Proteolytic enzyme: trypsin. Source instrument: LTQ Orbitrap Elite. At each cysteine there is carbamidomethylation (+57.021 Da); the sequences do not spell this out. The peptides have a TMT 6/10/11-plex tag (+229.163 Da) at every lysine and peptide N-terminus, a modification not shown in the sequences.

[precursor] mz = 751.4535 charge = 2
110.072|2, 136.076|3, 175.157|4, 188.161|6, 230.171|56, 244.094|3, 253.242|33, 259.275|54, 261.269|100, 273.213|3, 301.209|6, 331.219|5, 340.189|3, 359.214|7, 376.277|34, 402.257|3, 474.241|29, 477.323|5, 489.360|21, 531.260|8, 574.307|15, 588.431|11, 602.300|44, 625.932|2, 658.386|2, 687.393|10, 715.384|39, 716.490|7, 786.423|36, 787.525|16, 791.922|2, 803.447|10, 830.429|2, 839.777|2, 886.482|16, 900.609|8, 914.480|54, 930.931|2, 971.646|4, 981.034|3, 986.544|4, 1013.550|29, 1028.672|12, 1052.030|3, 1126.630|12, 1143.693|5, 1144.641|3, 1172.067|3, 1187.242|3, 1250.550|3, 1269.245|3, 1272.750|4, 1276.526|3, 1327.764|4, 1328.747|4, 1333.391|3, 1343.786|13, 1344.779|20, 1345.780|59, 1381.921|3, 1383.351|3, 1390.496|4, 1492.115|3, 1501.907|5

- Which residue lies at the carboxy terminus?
  That is lysine (K).

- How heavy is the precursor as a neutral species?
  1500.892 Da, calculated as (m/z − 1.00728) × 2.

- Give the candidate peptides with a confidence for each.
  EDGAIAQVLK
Assignment confidence: very high

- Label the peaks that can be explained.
  cleaved tag 230.171; int. DGA 244.094; a1 331.219; b1 359.214; y1 376.277; b2 474.241; y2 489.360; b3 531.260; a4 574.307; y3 588.431; b4 602.300; a5 687.393; b5 715.384; y4 716.490; b6 786.423; y5 787.525; a7 886.482; y6 900.609; b7 914.480; y7 971.646; b8 1013.550; y8 1028.672; b9 1126.630; y9 1143.693; p 1501.907

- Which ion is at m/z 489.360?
  m/z 489.360, ion y2, the last 2 residues (LK), charge 1+.

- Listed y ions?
  y1, y2, y3, y4, y5, y6, y7, y8 and y9.

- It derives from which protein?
  Neuronal alpha-2 acetylcholine receptor subunit (AM593_02449, A0A3R5Q3C2), residues 30 to 39.